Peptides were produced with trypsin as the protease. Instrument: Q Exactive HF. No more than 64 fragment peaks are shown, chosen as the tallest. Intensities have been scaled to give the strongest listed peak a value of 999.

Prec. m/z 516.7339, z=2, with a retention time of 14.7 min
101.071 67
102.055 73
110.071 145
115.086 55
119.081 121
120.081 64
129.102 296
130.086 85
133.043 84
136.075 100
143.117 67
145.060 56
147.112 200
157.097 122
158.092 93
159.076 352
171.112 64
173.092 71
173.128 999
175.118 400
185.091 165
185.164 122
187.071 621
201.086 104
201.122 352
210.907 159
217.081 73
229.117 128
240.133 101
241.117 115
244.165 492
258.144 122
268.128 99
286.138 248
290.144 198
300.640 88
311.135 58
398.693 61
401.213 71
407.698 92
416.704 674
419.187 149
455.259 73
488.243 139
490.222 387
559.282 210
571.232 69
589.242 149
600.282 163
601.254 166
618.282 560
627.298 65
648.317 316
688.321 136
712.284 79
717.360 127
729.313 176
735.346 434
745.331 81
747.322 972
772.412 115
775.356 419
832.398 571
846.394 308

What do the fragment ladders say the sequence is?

Precursor neutral mass is 1031.453 Da (m/z 516.7339, charge state 2+).

y ladder, starting at 19.018 for water plus a proton, read from the C-terminus:
y1 175.118: +156.100 = R
y2 290.144: +115.026 = D
y3 419.187: +129.043 = E
y4 490.222: +71.035 = A
y5 618.282: +128.060 = Q
y6 747.322: +129.040 = E
y7 846.394: +99.072 = V
Last y ion to MH+: 186.07 = a mass that would fit W, or A + D, or E + G

b series, read from the N-terminus, beginning at a proton (1.007):
b 187.071: +186.064 = a mass that would fit W, or A + D, or E + G
b 286.138: +99.067 = V

That gives [186.064 Da]VEQAEDR; these steps do not settle the rest.

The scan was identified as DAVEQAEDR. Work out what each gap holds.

DA weighs 186.064, for the gap of 186.064.
Calculated mass 1031.452 Da; observed 1031.453 Da.

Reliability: 0.99
Peak assignments:
m/z 175.12: y1
m/z 290.14: y2
m/z 419.19: y3
m/z 490.22: y4
m/z 618.28: y5
m/z 747.32: y6
m/z 846.39: y7
m/z 187.07: b2
m/z 286.14: b3
m/z 158.09: y1-NH3
m/z 601.25: y5-NH3
m/z 300.64: y5-H2O^2+
m/z 729.31: y6-H2O
m/z 268.13: b3-H2O
m/z 159.08: a2
m/z 258.14: a3
m/z 101.07: imm. Q
m/z 102.06: imm. E